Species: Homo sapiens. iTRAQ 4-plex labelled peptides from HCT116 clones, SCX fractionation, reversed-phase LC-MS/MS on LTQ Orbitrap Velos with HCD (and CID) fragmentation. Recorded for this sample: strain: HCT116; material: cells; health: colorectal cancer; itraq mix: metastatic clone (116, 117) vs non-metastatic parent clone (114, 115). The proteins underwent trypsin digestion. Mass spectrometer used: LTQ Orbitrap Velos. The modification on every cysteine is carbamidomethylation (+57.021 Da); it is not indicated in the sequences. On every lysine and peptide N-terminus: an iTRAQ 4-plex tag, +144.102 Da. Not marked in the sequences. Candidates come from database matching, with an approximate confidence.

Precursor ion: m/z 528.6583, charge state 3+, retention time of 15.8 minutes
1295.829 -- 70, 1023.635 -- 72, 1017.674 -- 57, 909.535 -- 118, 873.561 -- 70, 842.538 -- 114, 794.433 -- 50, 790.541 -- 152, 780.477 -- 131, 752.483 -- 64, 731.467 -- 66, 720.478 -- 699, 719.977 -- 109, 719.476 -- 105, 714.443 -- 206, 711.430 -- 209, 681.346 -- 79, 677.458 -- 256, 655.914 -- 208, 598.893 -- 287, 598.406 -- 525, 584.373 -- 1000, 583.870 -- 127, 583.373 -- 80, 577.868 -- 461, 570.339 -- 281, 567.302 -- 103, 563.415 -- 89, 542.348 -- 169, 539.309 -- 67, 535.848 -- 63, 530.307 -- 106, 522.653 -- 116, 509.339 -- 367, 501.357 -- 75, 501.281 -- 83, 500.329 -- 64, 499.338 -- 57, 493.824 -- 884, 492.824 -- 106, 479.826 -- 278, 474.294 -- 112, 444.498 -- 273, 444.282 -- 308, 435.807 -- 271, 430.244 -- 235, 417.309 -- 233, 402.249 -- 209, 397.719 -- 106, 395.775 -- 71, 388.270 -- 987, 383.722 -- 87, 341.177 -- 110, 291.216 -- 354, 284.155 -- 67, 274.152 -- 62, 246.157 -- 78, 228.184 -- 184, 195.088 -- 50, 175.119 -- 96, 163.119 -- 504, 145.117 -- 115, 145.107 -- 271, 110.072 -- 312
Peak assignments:
- 291.216: y1
- 563.415: y2
- 677.458: y3
- 790.541: y4
- 395.775: y4^2
- 1017.674: y7
- 509.339: y7^2
- 577.868: y8^2
- 655.914: y10^2
- 274.152: b1
- 430.244: b3
- 567.302: b4
- 284.155: b4^2
- 681.346: b6
- 341.177: b6^2
- 794.433: b7
- 397.719: b7^2
- 246.157: a1
- 402.249: a3
- 539.309: a4
- 522.653: prec-H2O^3
- 110.072: imm H
Candidate sequences:
- EGVHGGLINKK	very high
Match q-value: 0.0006; Protein match: Profilin-1 (PFN1, P07737); Position in protein: 117-127; Taxon: Homo sapiens; Precursor neutral mass: 1582.953 Da